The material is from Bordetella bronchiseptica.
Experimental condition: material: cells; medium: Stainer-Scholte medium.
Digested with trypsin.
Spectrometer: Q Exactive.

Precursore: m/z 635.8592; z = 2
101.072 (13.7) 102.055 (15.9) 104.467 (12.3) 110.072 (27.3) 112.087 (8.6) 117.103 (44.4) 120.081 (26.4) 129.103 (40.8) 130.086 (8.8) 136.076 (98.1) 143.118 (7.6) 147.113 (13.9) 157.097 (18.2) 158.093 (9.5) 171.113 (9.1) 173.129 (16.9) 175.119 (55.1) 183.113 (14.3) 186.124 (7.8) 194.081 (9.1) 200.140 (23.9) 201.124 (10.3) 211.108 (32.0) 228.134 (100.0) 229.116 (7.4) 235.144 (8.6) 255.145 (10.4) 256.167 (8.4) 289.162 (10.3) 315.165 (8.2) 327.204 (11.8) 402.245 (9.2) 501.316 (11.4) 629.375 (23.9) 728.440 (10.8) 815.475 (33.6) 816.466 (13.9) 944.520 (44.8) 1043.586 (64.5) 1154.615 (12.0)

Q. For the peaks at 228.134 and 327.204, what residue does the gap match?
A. Taking the difference yields 99.070, in agreement with valine (V), residue mass 99.068.

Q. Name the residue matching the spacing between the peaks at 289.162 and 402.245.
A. The gap amounts to 113.083; the matching residue is leucine or isoleucine (L/I) at residue mass 113.084.

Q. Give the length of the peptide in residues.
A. 11 residues.

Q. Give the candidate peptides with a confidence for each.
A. VQVESVQVLNR
Probability correct: 99%
Also possible: nothing close

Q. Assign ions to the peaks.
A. 101.072 Imm-Q, 102.055 Imm-E, 112.087 Imm-R-NH3, 158.093 y1-NH3, 175.119 y1, 200.140 a2, 201.124 int. VE-CO, 211.108 b2-NH3, 228.134 b2, 229.116 int. VE, 289.162 y2, 315.165 int. SVQ, 327.204 b3, 402.245 y3, 501.316 y4, 629.375 y5, 728.440 y6, 815.475 y7, 944.520 y8, 1043.586 y9, 1154.615 y10-NH3

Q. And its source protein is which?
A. Large ribosomal subunit protein uL23 (rplW, Q7WRC3), residues 52 to 62.

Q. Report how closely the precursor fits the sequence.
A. Theoretical m/z = 635.8593, thus error = -0.2 ppm.